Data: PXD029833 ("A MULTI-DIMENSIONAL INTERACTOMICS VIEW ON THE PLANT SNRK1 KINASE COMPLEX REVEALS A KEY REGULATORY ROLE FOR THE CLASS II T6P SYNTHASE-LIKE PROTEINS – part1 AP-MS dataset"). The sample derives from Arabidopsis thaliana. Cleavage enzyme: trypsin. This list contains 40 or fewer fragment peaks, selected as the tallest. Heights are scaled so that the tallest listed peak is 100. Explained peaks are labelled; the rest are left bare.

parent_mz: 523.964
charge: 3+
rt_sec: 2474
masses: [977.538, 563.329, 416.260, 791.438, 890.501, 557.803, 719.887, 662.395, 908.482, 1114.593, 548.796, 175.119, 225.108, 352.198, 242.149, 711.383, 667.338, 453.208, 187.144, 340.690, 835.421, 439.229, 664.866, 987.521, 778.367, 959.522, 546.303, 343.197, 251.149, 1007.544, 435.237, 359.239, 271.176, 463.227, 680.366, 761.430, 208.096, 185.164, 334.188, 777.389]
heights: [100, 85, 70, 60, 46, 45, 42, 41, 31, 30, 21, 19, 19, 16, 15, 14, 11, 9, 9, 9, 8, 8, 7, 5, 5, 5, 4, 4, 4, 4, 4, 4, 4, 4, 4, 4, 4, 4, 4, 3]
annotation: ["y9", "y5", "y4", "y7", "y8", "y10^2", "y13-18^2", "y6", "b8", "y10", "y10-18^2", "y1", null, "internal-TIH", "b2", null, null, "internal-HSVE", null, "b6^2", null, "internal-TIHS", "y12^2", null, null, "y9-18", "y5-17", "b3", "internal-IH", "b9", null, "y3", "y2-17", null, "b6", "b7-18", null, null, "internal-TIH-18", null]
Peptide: IQTIHSVEVFGAIR (prob. 0.99)
PTMs: none; Chemical formula: C71H116N20O20; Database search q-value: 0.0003; Order taken from the database: I1-Q2, A12-I13